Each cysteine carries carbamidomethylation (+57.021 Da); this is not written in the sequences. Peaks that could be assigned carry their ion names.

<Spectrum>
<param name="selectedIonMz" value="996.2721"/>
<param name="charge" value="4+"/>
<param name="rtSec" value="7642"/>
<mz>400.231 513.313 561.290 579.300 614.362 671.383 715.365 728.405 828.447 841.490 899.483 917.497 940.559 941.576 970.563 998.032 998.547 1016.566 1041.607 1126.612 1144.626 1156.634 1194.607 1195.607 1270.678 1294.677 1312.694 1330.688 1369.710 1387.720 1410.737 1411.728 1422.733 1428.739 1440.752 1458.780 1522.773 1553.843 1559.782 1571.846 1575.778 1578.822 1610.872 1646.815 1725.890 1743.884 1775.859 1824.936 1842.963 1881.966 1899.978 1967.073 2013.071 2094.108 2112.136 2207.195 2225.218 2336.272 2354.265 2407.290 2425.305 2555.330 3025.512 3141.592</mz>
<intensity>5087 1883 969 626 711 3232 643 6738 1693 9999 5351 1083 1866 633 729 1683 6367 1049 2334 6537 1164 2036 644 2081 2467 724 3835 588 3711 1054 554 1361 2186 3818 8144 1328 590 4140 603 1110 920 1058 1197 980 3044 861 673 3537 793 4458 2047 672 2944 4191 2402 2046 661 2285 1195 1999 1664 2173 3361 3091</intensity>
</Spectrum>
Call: no peptide assigned
Precursor neutral mass: 3981.059 Da

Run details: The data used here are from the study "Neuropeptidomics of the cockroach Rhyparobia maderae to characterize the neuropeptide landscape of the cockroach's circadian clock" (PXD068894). Recorded for this sample: organism: Rhyparobia maderae; material: brain and retrocerebral complex; health: healthy adult male; extract: 50% methanol, 1% formic acid. Digestion of the proteins employed trypsin. The instrument in this experiment was Q Exactive Plus.